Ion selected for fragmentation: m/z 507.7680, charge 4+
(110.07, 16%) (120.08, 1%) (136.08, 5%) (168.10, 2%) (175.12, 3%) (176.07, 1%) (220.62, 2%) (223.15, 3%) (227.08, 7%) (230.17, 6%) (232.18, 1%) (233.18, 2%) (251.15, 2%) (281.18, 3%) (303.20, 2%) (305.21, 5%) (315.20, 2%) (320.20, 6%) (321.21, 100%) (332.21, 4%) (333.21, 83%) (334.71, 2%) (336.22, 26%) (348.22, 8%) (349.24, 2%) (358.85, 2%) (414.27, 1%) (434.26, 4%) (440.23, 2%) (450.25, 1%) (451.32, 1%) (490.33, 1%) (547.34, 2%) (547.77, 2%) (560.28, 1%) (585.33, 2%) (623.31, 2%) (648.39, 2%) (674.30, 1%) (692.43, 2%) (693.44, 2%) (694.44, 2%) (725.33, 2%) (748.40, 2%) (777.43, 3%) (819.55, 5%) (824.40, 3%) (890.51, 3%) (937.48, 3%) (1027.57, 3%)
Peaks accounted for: y1 +R (175.12); y3 +HQ (440.23); y3++ (220.62); y5 +SM(ox) (674.30); b1 +(tmtpro)-E (434.26); b2 +L (547.34); b3 +T (648.39); b4 +E (777.43); b5 +L (890.51); b6 +H (1027.57); y6-CH4SO (725.33); y7-CH4SO (824.40); y8-CH4SO (937.48); imm H (110.07); tag ion (305.21)
Best hit: (tmtpro)-ELTELHIVDSM(ox)HQR [probable, 90%]
Calculated monoisotopic mass: 2027.0431 Da; Explained intensity: 16%; Bonds covered: 9 of 13; Observed mass: 2027.043 Da

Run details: The proteins had been digested by trypsin. The experiment used Orbitrap Exploris 480 as its mass spectrometer. Peaks come from MaxQuant's processed lists, in which most multiply charged fragments are given as 1+.